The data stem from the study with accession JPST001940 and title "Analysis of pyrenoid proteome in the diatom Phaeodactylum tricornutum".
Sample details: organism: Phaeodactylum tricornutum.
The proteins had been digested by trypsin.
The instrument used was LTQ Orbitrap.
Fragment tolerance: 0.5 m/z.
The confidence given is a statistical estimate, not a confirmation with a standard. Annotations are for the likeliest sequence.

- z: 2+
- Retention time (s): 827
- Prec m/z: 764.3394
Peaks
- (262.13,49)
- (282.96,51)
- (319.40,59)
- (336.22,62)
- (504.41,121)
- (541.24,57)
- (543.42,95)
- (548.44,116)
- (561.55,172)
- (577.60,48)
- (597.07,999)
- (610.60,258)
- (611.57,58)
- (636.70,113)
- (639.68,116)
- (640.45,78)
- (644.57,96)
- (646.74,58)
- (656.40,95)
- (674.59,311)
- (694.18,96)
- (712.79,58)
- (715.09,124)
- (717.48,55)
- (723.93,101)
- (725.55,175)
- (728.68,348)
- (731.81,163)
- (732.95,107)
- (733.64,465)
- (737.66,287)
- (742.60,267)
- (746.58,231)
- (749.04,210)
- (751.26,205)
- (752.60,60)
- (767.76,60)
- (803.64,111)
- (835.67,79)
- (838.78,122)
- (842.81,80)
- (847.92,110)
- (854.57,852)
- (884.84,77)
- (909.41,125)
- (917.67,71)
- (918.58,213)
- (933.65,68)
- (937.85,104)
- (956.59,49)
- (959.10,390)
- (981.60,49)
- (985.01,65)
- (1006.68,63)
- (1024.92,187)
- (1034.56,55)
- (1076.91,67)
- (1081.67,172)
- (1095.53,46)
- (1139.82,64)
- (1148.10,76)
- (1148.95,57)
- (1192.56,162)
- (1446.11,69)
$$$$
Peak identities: 319.40 = y(3) +GSR, 610.60 = y(5) +YQ, 725.55 = y(6) +D, 854.57 = y(7) +E, 548.44 = y(10)²⁺ +AGL, 597.07 = y(11)²⁺ +P, 336.22 = b(3) +YGD, 504.41 = b(5) +PA, 561.55 = b(6) +G, 674.59 = b(7) +L, 803.64 = b(8) +E, 918.58 = b(9) +D, 1081.67 = b(10) +Y, 1006.68 = y(9)-H2O, 543.42 = b(6)-H2O, 611.57 = y(5)+i
Assignment: YGDPAGLEDYQGSR
How sure: 0.99
Alternative assignments: none
Modifications: none
Formula: C65H94N18O25
Monoisotopic mass: 1526.6638 Da
Precursor mass error: +0.3 ppm
Intensity explained: 40%
Cleavages seen: 9 of 13
Residues whose order the peaks leave open: Y1-D3, G12-R14